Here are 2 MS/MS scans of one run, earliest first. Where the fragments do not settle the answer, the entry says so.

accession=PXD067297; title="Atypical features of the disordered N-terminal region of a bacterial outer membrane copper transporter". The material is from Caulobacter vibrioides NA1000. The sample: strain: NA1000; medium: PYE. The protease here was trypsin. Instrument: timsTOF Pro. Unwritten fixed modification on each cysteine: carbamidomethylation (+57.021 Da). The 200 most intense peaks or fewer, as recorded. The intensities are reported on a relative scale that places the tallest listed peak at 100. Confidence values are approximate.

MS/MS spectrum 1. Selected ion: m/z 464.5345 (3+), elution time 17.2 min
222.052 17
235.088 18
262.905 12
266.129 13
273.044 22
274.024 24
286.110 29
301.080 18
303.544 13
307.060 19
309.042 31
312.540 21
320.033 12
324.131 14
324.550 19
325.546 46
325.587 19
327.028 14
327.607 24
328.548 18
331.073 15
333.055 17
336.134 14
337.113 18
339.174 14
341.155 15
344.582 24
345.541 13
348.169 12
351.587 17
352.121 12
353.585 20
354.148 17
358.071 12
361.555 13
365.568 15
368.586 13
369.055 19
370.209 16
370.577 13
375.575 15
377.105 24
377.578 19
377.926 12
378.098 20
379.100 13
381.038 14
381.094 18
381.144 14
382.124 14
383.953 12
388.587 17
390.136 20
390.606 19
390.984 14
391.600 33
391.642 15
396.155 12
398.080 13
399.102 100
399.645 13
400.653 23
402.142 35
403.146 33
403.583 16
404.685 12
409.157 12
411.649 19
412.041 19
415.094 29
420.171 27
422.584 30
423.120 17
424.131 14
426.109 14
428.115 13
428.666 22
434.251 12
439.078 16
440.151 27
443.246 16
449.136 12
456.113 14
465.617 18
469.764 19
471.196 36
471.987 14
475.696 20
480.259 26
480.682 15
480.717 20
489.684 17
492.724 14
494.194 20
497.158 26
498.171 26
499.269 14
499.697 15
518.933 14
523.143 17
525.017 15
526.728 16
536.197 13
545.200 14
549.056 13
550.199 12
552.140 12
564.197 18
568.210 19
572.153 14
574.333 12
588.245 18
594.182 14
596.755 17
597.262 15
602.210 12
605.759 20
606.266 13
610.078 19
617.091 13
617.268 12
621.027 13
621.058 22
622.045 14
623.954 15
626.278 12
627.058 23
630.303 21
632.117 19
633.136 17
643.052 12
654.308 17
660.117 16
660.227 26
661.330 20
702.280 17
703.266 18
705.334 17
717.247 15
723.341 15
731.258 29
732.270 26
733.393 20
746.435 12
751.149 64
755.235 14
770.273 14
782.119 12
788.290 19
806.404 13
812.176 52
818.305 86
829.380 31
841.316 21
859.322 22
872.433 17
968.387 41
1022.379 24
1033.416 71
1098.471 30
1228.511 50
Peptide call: unidentified

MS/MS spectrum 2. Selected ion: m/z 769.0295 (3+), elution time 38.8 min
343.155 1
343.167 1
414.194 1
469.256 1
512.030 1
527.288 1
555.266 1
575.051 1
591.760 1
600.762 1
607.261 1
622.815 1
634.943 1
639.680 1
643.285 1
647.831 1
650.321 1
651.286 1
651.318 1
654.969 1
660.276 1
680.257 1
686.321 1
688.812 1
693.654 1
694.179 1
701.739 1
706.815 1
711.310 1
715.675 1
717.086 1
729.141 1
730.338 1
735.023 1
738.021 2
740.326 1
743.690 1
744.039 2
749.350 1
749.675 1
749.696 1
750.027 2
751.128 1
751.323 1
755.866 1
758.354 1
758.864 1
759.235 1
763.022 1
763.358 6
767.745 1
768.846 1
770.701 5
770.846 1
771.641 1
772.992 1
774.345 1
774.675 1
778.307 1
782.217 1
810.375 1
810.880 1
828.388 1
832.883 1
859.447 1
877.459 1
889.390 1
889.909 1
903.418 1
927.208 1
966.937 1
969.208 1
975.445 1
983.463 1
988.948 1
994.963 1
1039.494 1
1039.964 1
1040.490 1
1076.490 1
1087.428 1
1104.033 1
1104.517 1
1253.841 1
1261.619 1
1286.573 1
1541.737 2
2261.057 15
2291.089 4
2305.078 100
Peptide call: not identified